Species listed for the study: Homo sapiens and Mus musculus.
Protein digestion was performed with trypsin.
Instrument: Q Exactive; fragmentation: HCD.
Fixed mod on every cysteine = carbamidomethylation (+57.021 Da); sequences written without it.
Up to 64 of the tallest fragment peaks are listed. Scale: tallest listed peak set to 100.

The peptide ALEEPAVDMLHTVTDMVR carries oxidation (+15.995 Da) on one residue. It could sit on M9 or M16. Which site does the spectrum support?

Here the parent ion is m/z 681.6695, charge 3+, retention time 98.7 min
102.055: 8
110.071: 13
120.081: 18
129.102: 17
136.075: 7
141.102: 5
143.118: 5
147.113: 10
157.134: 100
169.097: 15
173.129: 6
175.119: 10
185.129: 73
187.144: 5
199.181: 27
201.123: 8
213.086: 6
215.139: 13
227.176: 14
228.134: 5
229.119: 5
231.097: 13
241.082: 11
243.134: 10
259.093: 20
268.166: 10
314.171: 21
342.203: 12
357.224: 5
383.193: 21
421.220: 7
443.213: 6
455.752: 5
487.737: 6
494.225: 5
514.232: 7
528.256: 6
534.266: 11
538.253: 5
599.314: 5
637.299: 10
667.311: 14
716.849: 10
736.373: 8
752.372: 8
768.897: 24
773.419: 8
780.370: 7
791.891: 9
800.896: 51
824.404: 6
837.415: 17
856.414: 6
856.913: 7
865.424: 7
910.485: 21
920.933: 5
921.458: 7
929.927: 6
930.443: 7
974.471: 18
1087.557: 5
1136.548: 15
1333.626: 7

Ion evidence (y5 at 637.299, y7 at 837.415 and y8 at 974.471) fits M16, not M9. Site = M16; peptide = ALEEPAVDMLHTVTDM(ox)VR.

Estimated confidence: 99%
Ion assignments: 157.134: a2; 185.129: b2; 800.896: y14(2+); 768.897: y14-64(2+); 314.171: b3; 383.193: int. PAVD; 259.093: int. EE; 974.471: y8; 837.415: y7; 169.097: int. PA; 667.311: y11(2+); 231.097: int. EE-28; 215.139: int. LE-28; 110.071: H immonium; 241.082: int. EE-18; 243.134: int. LE; 175.119: y1; 716.849: y12(2+); 268.166: int. PAV; 637.299: y5; 791.891: y14-18(2+); 773.419: y7-64; 752.372: y13(2+); 102.055: E immonium; 736.373: y6; 201.123: int. TV; 1333.626: y11; 514.232: int. PAVDM; 865.424: y15(2+); 856.913: y15-17(2+); 421.220: y3; 487.737: y8(2+); 929.927: y16(2+); 173.129: int. TV-28; 856.414: y15-18(2+); 443.213: b4; 141.102: int. PA-28; 357.224: y3-64; 920.933: y16-18(2+); 1087.557: y9